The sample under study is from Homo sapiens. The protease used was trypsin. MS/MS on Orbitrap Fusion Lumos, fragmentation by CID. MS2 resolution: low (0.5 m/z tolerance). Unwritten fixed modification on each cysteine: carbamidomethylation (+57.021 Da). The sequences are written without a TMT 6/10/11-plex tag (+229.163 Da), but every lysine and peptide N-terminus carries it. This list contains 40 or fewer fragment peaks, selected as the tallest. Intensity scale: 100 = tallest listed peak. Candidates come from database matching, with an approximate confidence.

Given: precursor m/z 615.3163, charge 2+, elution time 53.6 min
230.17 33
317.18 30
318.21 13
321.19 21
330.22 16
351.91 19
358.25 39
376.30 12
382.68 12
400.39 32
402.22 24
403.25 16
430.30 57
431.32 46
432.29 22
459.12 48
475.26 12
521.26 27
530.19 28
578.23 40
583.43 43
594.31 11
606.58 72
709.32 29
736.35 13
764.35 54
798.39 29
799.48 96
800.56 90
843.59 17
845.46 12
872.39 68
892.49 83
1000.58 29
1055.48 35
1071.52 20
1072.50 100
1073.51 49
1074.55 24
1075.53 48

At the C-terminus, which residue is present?
Arginine, i.e. R.

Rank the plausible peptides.
QYGWQYR [99%]

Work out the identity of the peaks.
y5 at 709.32, y6 +Y at 872.39, b1 +Q at 358.25, b2 +Y at 521.26, b3 +G at 578.23, b4 +W at 764.35, b5 +Q at 892.49, b6 +Y at 1055.48, y2-NH3 at 321.19, a1 at 330.22, a4 at 736.35, prec-H2O++ at 606.58

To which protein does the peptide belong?
Protein LEG1 homolog (LEG1, Q6P5S2), residues 93 to 99.

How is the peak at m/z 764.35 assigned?
That peak, m/z 764.35, is b4: the first 4 residues (QYGW), charge 1+.

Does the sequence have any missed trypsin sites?
Zero missed sites.

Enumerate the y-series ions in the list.
y5 and y6.